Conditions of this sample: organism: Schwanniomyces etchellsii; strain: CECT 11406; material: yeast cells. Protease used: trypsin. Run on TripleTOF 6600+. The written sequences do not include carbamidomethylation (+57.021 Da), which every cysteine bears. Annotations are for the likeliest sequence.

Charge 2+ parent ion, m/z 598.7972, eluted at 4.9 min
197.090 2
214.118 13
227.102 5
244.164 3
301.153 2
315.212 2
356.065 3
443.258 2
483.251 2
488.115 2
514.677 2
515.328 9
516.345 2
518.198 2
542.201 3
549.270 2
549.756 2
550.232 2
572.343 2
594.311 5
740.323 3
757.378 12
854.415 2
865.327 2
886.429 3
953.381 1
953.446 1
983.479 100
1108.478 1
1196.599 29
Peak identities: b2-NH3 197.090, b2 214.118, PE internal 227.102, y2 244.164, y4 443.258, y10++ 549.270, y7 757.378, y8 886.429, b9 953.446, y9 983.479
Peptide call: VNPEGQEQAPK
Estimated probability: 0.99
Not ruled out: -
PTMs: none | Molecular formula: C50H81N15O19 | Calculated mass: 1195.5833 Da | Cleavages seen: 6 of 10 | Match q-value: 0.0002 | Order not fixed by the main ion series: G5-E7, Q8-A9, P10-K11